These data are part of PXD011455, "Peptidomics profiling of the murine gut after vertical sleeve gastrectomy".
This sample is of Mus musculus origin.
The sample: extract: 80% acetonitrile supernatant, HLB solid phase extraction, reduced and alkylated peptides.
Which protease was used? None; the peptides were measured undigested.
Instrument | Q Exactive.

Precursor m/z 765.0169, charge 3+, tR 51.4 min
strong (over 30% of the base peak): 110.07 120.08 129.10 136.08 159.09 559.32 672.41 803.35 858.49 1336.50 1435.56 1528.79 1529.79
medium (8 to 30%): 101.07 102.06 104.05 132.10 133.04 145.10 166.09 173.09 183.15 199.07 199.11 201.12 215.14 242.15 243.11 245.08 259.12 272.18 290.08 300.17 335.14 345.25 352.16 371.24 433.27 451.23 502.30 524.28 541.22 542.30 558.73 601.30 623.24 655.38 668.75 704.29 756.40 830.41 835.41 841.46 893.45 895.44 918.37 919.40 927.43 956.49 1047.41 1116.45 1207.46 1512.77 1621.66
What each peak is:
- Imm-W, 159.09
- y5, 559.32
- Imm-Y, 136.08
- b12, 1435.56
- y7, 858.49
- y6, 672.41
- Imm-H, 110.07
- b7, 803.35
- b11, 1336.50
- b9, 1047.41
- b8, 918.37
- Imm-E, 102.06
- y5-NH3, 542.30
- Imm-C(cam), 133.04
- b6, 704.29
- b11^2, 668.75
- y7-NH3, 841.46
- b13, 1621.66
- internal EC[Carbamidomethyl], 290.08
- y2-H2O, 242.15
- internal NQ, 243.11
- y6-NH3, 655.38
- y4, 502.30
- internal WL, 300.17
- internal WL-CO, 272.18
- b5, 541.22
- y1, 132.10
- b2, 173.09
- internal DE, 245.08
- b10, 1207.46
- a2, 145.10
Top candidate: TAAHC[Carbamidomethyl]YVDEC[Carbamidomethyl]EVWLGKNQL
Estimated probability: 99%
Elemental formula: C99H149N27O32S2; Mass error: -0.6 ppm; Explained intensity: 54%; Cleavages seen: 13 of 18; From protein: Kallikrein 1-related peptidase b16 (Klk1b16, P04071); Location: 62-80; Taxon: Mus musculus; Observed mass: 2292.029 Da; Order taken from the database: T1-A2, A3-C5, K16-Q18